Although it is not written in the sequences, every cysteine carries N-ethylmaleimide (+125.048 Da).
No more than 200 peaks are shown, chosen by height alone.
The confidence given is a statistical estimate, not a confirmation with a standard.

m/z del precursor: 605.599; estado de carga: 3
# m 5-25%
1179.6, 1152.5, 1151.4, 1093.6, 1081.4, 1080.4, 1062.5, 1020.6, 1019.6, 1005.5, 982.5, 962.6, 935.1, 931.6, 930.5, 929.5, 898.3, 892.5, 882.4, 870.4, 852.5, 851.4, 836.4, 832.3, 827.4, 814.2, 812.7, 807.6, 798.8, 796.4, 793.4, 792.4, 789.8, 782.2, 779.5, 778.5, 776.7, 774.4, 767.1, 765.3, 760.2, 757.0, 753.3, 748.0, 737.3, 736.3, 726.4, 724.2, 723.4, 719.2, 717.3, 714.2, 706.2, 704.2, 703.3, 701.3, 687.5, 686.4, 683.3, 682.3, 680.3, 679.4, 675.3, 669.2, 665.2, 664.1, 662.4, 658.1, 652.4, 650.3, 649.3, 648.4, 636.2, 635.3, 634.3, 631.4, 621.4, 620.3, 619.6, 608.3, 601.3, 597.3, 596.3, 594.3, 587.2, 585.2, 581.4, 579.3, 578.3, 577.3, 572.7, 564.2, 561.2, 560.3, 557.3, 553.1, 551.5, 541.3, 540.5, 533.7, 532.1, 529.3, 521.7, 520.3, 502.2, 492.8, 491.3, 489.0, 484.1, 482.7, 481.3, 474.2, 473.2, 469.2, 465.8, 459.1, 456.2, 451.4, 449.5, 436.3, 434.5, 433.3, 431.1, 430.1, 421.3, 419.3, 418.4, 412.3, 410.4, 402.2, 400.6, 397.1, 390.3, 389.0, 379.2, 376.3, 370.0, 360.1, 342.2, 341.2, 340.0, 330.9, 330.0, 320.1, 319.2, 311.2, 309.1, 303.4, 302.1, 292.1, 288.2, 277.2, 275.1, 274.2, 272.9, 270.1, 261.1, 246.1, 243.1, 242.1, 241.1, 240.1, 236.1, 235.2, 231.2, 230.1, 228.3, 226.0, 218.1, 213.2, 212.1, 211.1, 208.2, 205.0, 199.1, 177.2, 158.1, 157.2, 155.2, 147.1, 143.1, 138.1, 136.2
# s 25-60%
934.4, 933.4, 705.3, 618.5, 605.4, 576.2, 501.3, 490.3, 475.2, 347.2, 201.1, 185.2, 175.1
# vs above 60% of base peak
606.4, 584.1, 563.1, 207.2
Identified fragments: 175.1 y1, 347.2 y3, 475.2 y4, 576.2 y5, 705.3 y6, 933.4 y7, 1080.4 y8, 1151.4 y9, 235.2 b2, 882.4 b8, 207.2 a2, 577.3 y5 13C, 706.2 y6 13C, 934.4 y7 13C, 1152.5 y9 13C
Suggested sequence: SFPGFQAFCETQGDR [99%]
Mods: only the fixed ones
Molecular formula: C80H111N21O26S
Intensity explained: 13%
Backbone bonds with an ion: 9 of 14
Protein match: Exosome complex component 10 (EXOSC10, Q01780)
Protein positions: 65-79
Order taken from the database: S1-F2, P3-Q6, G13-D14

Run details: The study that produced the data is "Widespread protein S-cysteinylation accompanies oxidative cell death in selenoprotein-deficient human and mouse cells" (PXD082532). The study's record names Homo sapiens and Mus musculus. Conditions of this sample: extract: in-gel tryptic digest. Proteins were cut into peptides with trypsin. Acquired on Orbitrap Fusion Lumos with HCD. Fragment tolerance: 0.5 m/z.